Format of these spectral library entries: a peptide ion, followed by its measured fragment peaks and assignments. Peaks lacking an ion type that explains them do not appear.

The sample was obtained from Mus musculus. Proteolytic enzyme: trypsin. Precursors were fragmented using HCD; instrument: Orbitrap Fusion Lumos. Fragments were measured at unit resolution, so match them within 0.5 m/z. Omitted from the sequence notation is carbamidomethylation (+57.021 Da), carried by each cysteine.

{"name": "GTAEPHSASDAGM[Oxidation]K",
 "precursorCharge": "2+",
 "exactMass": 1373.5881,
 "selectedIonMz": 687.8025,
 "x": [147.18, 359.07, 422.18, 460.21, 508.67, 593.20, 624.20, 678.71, 782.32, 919.37, 953.44, 954.30, 1016.42, 1017.35],
 "I": [20, 18, 39, 65, 100, 13, 51, 54, 26, 15, 36, 13, 62, 21],
 "label": ["y1", "b4", "y4", "y9^2", "y10^2", "b6", "y6", "prec-18^2", "y8", "y9", "b10", "b10 13C", "y10", "y10 13C"]}
Confidence in the match: 99%

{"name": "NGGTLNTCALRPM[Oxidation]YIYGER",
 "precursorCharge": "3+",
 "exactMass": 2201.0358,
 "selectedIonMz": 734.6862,
 "x": [172.12, 229.12, 312.07, 330.12, 600.72, 657.30, 728.79, 772.81, 823.88, 880.36, 936.93, 987.91, 1016.46, 1044.54],
 "I": [29, 22, 17, 20, 18, 18, 39, 30, 48, 100, 67, 31, 22, 21],
 "label": ["b2", "b3", "b4-18", "b4", "y9^2", "y10^2", "prec-18^3", "y12^2", "y13^2", "y14^2", "y15^2", "y16^2", "y17^2", "y8 or y18^2"]}
Confidence in the match: 99%

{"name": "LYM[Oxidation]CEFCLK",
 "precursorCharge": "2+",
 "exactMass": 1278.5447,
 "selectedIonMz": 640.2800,
 "x": [120.08, 129.09, 136.04, 147.14, 249.16, 277.05, 420.17, 502.09, 567.17, 568.17, 583.69, 584.28, 631.19, 696.22, 856.38, 857.31, 1003.32, 1004.36, 1020.44, 1166.41],
 "I": [26, 26, 74, 33, 83, 35, 15, 69, 30, 15, 65, 40, 15, 16, 72, 30, 100, 26, 30, 16],
 "label": ["immonium F", "y1-18", "immonium Y", "y1", "a2", "b2", "y3", "y7^2", "y4", "y4 13C", "y8^2", "b4", "prec-18^2", "y5", "y6", "y6 13C", "y7", "y7 13C", "b7", "y8"]}
Confidence in the match: 99%

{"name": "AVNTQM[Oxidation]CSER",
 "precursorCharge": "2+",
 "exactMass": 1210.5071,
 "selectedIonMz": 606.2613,
 "x": [143.06, 171.06, 175.18, 521.23, 534.17, 570.88, 698.19, 927.34, 1037.42, 1041.39, 1042.22],
 "I": [100, 70, 48, 48, 36, 66, 58, 56, 33, 78, 32],
 "label": ["a2", "b2", "y1", "y8^2", "y4-17", "y9^2", "y5", "y7", "b9", "y8", "y8 13C"]}
Confidence in the match: 98%